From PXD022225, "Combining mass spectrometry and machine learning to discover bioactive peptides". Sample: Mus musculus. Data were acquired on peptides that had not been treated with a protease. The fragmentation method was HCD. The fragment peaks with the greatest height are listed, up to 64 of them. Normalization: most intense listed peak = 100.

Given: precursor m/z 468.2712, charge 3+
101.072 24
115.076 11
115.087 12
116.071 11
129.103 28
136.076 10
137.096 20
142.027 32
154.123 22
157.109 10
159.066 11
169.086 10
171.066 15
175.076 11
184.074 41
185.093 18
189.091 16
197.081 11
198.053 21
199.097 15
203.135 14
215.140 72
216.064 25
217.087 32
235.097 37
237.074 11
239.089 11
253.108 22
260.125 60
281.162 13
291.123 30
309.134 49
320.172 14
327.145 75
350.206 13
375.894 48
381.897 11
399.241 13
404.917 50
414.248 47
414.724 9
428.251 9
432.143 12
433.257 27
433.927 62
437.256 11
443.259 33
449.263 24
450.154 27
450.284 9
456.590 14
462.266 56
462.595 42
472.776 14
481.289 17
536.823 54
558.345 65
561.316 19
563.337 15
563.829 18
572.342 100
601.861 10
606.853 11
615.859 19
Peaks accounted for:
y3 +PSG 260.125
b2 +RY 320.172
b3 +I 433.257
b4 +Q 561.316
b4++ 281.162
b7++ +QVR 472.776
b8++ +K 536.823
b9++ +A 572.342
b9-H2O++ 563.337
b9-NH3++ 563.829
prec-H2O+++ 462.266
prec-NH3+++ 462.595
Q immonium 101.072
Y immonium 136.076
Ranked matches:
1. RYIQQVRKAPSG (confidence 0.99)
PTMs: none
Chemical formula: C61H103N21O17
Intensity explained: 28%
Bonds covered: 6 of 11
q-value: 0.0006
Source protein: Cholecystokinin (Cck, P09240)
Location: 64-75
Organism: Mus musculus